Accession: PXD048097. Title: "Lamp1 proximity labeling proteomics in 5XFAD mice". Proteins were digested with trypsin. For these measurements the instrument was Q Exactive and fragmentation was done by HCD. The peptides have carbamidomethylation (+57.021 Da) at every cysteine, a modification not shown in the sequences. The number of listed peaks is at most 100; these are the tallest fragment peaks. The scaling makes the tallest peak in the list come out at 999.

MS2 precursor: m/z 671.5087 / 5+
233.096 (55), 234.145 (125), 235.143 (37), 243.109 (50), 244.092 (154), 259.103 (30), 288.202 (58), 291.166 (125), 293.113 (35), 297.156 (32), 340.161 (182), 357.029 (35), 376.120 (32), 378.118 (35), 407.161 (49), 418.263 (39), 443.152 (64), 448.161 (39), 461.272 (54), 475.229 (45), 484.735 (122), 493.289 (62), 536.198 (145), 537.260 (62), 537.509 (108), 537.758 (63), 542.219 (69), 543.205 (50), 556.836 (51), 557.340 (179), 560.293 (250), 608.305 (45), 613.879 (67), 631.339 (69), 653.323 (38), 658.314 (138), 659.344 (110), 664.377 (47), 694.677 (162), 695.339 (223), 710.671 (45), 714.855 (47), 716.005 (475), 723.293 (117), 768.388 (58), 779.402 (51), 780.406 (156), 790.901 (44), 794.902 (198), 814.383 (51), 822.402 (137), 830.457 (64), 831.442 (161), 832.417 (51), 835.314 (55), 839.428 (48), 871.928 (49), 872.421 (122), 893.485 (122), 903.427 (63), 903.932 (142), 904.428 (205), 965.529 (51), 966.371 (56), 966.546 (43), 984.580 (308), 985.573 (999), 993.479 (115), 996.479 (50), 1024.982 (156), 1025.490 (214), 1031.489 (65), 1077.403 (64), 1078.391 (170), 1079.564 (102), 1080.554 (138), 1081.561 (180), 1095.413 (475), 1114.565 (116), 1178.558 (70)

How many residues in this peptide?
Its length is 31 residues.

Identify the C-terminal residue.
The residue is lysine (K).

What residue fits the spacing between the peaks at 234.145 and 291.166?
The separation is 57.021, consistent with glycine (G) at residue mass 57.021.

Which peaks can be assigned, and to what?
y2 +SK (234.15), y3 +G (291.17), y5 +GL (461.27), y6 +M(ox) (608.31), y7 +S (695.34), y9 +AH (903.43), y10 +Q (1031.49), y11 +F (1178.56), y12²⁺ +H (658.31), y13²⁺ +L (714.86), y15²⁺ +TN (822.40), y16²⁺ +Y (903.93), y18²⁺ +GQ (996.48), y19²⁺ +G (1024.98), y20³⁺ +P (716.01), b3 +SGN (259.10), b7 (723.29), b9 +EN (966.37), b10 +E (1095.41), y7-CH4SO (631.34), y8-H2O (814.38), y11-CH4SO (1114.57), y16-CH4SO²⁺ (871.93), b5-H2O (443.15), b6-H2O (542.22), b6-NH3 (543.21), b8-NH3 (835.31), b10-H2O (1077.40), b10-NH3 (1078.39), internal-GGQ (243.11), internal-PGGQ (340.16), internal-YENE (536.20), y16²⁺+i (904.43), y19²⁺+i (1025.49)

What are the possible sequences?
* SGNSDVYENEIPGGQYTNLHFQAHSM(ox)GLGSK - 0.99

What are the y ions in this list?
y2, y3, y5, y6, y7, y9, y10, y11, y12, y13, y15, y16, y18, y19 and y20.

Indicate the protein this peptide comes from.
Pyruvate carboxylase, mitochondrial (Pc, Q05920), residues 856 to 886 (not unique: other genes encoding it, 1).

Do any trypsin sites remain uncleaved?
Zero missed sites.